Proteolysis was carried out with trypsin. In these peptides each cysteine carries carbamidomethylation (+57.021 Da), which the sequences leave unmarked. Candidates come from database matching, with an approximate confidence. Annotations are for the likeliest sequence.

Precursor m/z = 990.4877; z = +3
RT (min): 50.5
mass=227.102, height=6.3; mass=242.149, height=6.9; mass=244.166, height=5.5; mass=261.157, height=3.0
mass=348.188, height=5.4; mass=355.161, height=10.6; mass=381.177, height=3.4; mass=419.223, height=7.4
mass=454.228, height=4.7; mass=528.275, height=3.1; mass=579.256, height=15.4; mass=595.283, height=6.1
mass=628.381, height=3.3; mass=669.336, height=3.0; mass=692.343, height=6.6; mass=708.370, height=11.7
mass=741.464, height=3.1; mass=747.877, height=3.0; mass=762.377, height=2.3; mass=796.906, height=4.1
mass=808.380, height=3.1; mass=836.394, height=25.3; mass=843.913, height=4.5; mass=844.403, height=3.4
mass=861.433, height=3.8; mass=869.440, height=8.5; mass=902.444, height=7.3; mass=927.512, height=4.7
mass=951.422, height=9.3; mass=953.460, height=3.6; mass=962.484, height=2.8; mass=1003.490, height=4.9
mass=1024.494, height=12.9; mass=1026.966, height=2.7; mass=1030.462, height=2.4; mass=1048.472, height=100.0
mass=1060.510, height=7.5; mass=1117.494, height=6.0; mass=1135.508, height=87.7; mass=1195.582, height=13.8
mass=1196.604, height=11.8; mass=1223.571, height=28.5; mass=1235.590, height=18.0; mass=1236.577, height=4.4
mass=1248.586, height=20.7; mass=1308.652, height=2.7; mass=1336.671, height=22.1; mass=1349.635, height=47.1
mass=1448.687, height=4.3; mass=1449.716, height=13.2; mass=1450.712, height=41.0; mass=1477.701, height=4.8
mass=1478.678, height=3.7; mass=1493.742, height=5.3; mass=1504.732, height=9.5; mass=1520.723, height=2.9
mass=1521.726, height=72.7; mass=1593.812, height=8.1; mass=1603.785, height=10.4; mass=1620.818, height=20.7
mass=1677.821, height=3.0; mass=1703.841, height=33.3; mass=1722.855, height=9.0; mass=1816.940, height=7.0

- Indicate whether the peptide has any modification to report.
  The answer is no.

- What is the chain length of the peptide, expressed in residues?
  Residues: 29.

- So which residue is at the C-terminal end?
  Lysine [K].

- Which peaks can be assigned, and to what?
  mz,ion
261.157,y3
348.188,y4
419.223,y5
579.256,y6
692.343,y7
836.394,y9
951.422,y10
1048.472,y11
1135.508,y12
1248.586,y13
1349.635,y14
1448.687,y15
242.149,b2
595.283,b5
708.370,b6
902.444,b8
1003.490,b9
1060.510,b10
1223.571,b11
1336.671,b12
1450.712,b13
1521.726,b14
1620.818,b15
861.433,b16^2+
381.177,y8-H2O^2+
1030.462,y11-H2O
1117.494,y12-H2O
808.380,y17-H2O^2+
1504.732,b14-NH3
1603.785,b15-NH3
1703.841,b16-H2O
1816.940,b17-H2O
1195.582,a11
1493.742,a14

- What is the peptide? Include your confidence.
  LQTDHIGHTGYINAVTISPDGSLCASGGK - secure, 99%

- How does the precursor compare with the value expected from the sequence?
  The calculated value is m/z 990.4856, and the resulting error is +2.1 ppm.

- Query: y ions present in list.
  y3, y4, y5, y6, y7, y9, y10, y11, y12, y13, y14 and y15.

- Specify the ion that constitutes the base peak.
  m/z 1048.472 is assigned as y11, that is, the last 11 residues (PDGSLCASGGK), charge 1+.

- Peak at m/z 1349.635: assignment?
  The ion at m/z 1349.635 is y14, corresponding to the last 14 residues (TISPDGSLCASGGK), charge 1+.